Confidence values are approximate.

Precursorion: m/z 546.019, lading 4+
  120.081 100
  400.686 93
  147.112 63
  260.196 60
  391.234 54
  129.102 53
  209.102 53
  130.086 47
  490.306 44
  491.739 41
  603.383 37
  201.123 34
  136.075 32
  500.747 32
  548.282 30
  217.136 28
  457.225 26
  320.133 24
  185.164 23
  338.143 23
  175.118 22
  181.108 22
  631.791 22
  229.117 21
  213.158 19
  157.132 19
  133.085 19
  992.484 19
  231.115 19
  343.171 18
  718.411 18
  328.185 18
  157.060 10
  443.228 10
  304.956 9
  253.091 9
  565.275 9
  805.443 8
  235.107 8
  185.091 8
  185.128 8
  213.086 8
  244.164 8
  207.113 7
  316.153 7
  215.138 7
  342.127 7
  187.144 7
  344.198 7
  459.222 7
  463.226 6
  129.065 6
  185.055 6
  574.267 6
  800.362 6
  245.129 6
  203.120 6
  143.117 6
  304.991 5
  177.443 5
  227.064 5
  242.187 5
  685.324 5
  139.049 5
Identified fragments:
147.11 → y1
260.20 → y2
391.23 → y3
490.31 → y4
603.38 → y5
718.41 → y6
805.44 → y7
209.10 → b2
338.14 → b3
548.28 → b5
343.17 → b6++
229.12 → b6+++
800.36 → b7
400.69 → b7++
457.23 → b8++
500.75 → b9++
574.27 → b10++
631.79 → b11++
129.10 → y1-H2O
130.09 → y1-NH3
320.13 → b3-H2O
491.74 → b9-H2O++
565.28 → b10-H2O++
181.11 → a2
185.16 → internal-LV-CO
201.12 → internal-LS
203.12 → internal-VM-CO
207.11 → internal-SF-CO
213.16 → internal-LV
217.14 → internal-ML-CO
231.12 → internal-VM
235.11 → internal-SF
245.13 → internal-ML
253.09 → internal-HD
328.19 → internal-DLV
344.20 → internal-LVM
459.22 → internal-DLVM
463.23 → internal-PLHD
120.08 → imm. F
Rank 1: HAEPLHDLSFDNSDLVMLK [very high]
Calculated mass: 2180.0572 Da | Share of listed intensity explained: 82% | Cleavages seen: 16 of 18 | Source protein: Integrator complex subunit 1 (Ints1, Q6P4S8) | Position in protein: 1986-2004 | Protein's organism: Mus musculus | Order not shown by the fragments: H1-A2, P4-L5

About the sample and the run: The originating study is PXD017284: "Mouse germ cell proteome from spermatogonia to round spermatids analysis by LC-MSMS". Biological source: Mus musculus. Sample conditions: material: male germ cells; fraction: fraction 2. Protease used: trypsin. Fragmentation: HCD; instrument: Q Exactive HF.